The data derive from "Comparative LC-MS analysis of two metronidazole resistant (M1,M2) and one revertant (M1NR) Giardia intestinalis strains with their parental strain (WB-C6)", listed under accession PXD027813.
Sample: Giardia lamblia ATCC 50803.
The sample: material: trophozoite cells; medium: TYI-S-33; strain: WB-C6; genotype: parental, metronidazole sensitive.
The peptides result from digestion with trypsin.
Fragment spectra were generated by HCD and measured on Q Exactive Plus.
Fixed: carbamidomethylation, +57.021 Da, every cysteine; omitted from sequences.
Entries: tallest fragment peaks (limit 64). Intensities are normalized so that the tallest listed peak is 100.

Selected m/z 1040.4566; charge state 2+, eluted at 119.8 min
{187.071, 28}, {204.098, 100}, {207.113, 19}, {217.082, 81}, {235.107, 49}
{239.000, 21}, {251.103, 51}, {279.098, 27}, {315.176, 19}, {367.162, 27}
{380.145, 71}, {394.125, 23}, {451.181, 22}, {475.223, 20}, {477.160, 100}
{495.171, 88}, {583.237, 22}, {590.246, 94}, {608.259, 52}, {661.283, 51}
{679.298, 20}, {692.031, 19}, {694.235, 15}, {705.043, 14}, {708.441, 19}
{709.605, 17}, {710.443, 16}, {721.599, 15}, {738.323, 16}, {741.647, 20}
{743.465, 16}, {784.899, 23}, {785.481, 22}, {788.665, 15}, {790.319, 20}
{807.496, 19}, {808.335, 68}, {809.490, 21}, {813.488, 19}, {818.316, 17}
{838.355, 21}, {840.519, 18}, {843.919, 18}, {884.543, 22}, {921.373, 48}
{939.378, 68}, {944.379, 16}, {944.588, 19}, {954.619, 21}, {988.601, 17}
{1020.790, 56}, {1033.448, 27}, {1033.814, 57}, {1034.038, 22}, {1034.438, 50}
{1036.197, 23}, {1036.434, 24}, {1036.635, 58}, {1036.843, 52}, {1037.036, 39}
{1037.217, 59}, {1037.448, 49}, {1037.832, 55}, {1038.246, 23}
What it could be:
#1 DYDTIAEMLGTTSVSEYAN (0.99)
Formula: C88H134N20O36S
Theoretical neutral mass: 2078.8990 Da
Precursor error: -0.2 ppm
Share of listed intensity explained: 50%
Cleavages seen: 10 of 18
Precursor neutral mass: 2078.899 Da
Specificity: one end was not made by the enzyme
Order not shown by the fragments: D1-Y2, L9-V14, S15-E16, A18-N19
Annotation:
187.071 → y2-NH3
204.098 → y2
207.113 → int. YA-CO
217.082 → int. DT
235.107 → int. YA
251.103 → a2
279.098 → b2
367.162 → y3
380.145 → int. YDT
394.125 → b3
451.181 → int. SEYA
477.160 → b4-H2O
495.171 → b4
583.237 → y5
590.246 → b5-H2O
608.259 → b5
661.283 → b6-H2O
679.298 → b6
790.319 → b7-H2O
808.335 → b7
921.373 → b8-H2O
939.378 → b8